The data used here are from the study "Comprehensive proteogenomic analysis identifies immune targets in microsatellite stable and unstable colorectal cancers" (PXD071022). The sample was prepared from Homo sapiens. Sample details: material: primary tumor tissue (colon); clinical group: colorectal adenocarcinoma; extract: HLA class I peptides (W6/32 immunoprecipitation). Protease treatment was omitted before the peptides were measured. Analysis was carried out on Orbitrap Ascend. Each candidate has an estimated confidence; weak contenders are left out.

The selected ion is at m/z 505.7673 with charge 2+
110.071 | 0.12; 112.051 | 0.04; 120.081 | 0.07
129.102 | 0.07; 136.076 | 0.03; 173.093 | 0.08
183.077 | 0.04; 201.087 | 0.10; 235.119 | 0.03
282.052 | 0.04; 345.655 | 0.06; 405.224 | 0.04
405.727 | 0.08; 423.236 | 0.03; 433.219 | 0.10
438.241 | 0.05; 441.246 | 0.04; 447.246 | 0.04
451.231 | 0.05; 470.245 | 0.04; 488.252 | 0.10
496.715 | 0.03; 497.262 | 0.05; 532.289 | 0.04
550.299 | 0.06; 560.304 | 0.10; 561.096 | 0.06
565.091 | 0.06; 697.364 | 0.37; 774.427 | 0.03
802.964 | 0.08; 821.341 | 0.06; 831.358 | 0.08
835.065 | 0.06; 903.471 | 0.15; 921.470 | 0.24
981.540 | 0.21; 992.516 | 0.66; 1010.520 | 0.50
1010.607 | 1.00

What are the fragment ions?
560.304 (y5); 697.364 (y6); 405.727 (y7++); 441.246 (y8++); 201.087 (b2); 451.231 (b4); 550.299 (b5); 183.077 (b2-H2O); 433.219 (b4-H2O); 532.289 (b5-H2O); 774.427 (b7-H2O); 903.471 (b8-H2O); 173.093 (a2); 423.236 (a4); 110.071 (imm. H)

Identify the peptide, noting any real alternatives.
{"EALHVKNEA": "99%"}

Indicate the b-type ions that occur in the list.
b2, b4 and b5.

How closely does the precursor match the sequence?
A theoretical m/z of 505.7669 puts the error at +0.8 ppm.

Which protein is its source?
Microtubule-associated protein 1A (MAP1A, P78559), residues 1392 to 1400.